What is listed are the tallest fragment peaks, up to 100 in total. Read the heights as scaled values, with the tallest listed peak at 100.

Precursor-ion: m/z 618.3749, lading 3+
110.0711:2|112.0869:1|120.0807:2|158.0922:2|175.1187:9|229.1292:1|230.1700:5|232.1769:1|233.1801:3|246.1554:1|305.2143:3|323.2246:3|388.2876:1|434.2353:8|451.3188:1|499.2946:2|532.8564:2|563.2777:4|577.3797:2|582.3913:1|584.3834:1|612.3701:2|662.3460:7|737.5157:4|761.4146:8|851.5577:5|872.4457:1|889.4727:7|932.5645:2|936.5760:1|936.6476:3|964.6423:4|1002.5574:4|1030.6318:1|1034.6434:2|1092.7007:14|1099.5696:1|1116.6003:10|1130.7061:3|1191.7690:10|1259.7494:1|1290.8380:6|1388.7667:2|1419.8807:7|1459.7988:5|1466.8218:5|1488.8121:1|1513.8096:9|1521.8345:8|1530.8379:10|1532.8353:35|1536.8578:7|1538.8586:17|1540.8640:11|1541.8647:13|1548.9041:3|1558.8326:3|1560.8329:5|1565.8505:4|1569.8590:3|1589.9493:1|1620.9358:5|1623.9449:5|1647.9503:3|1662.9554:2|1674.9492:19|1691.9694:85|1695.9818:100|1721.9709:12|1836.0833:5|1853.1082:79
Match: [TMTpro]-K[TMTpro]NLQVVETSAR, confident
Chemical formula: C68[13C]14H143N19[15N]4O24 | Precursor error: +0.1 ppm | Matched intensity: 33% | Cleavages seen: 9 of 10 | Neutral mass: 1852.103 Da
Peaks accounted for: immonium R-NH3 at 112.0869; y1-NH3 at 158.0922; y1 at 175.1187; y2-NH3 at 229.1292; y2 at 246.1554; whole tag at 305.2143; y4 at 434.2353; y5 at 563.2777; parent-H2O(3+) at 612.3701; y6 at 662.3460; b1 at 737.5157; y7 at 761.4146; b2 at 851.5577; y8-NH3 at 872.4457; y8 at 889.4727; a3 at 936.6476; b3 at 964.6423; y9 at 1002.5574; b4 at 1092.7007; y10-NH3 at 1099.5696; y10 at 1116.6003; b5 at 1191.7690; b6 at 1290.8380; b7 at 1419.8807; b9-H2O at 1589.9493; parent at 1853.1082

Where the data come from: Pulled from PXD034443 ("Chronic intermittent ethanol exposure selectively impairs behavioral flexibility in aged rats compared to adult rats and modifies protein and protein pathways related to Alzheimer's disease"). Species sampled: Rattus norvegicus. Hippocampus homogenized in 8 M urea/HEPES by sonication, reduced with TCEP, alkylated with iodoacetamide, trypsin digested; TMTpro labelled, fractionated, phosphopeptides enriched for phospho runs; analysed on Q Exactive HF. Recorded for this sample: material: hippocampus; time: aged (70 weeks old at start); tmt mix: ethanol gavage and water gavage rats; fraction: 11. Peptides were produced with trypsin as the protease. For these measurements the instrument was Q Exactive HF.